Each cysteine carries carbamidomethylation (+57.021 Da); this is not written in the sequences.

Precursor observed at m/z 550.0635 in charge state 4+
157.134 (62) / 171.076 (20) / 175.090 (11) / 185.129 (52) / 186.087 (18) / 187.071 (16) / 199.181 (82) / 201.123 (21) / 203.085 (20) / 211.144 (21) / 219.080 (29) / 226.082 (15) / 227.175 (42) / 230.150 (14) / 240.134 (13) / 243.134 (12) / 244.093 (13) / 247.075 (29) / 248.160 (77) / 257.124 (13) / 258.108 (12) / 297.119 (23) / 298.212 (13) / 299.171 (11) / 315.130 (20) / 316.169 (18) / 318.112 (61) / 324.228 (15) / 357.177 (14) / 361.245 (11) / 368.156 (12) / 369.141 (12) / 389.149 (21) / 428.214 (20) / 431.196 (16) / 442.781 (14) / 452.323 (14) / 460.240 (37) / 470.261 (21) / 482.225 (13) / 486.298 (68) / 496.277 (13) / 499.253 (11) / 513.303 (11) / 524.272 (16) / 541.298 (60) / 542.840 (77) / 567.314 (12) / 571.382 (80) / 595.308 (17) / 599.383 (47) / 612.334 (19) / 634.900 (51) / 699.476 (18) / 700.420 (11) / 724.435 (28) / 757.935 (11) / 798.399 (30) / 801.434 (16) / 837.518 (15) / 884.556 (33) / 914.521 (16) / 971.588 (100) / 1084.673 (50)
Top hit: LLENAAADMAIISGQKPLITK
Confidence: 99%
PTMs: none
Formula: C97H169N25O30S
Matched intensity: 87%
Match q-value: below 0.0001
Protein match: Large ribosomal subunit protein uL5 (rplE, B6EPT7)
Protein positions: 49-69
Observed mass: 2196.225 Da
Order taken from the database: E3-N4, G14-Q15, P17-L18, T20-K21
Annotation:
971.588: y9
199.181: a2
571.382: y5
248.160: y2
542.840: y10²⁺
486.298: y9²⁺
157.134: AI-CO internal
318.112: ADM internal
541.298: b5
185.129: AI internal
634.900: y12²⁺
1084.673: y10
599.383: y11²⁺
227.175: b2
884.556: y8
798.399: b8
247.075: DM internal
219.080: DM-CO internal
297.119: ENA-H2O internal
201.123: IS internal
470.261: b4
389.149: AADM internal
211.144: PL internal
428.214: LENA internal
203.085: MA internal
315.130: ENA internal
612.334: b6
316.169: MAI internal
186.087: NA internal
699.476: y6
595.308: b6-NH3
187.071: AD internal
524.272: b5-NH3
431.196: DMAI internal
226.082: EN-H2O internal
324.228: PLI internal
230.150: y2-H2O
452.323: KPLI internal
442.781: y8²⁺
357.177: LEN internal
298.212: AII internal
244.093: EN internal
257.124: NAA internal
243.134: LE internal
258.108: AAD internal
757.935: y14²⁺
700.420: y13²⁺
513.303: a5
175.090: MA-CO internal
361.245: y3

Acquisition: Material from Aliivibrio salmonicida LFI1238 was analysed. Conditions of this sample: strain: LFI1238; medium: minimal medium with 1% beta-chitin as sole carbon source; time: mid-exponential phase. The digesting enzyme was trypsin. Instrument and fragmentation method: Q Exactive, HCD.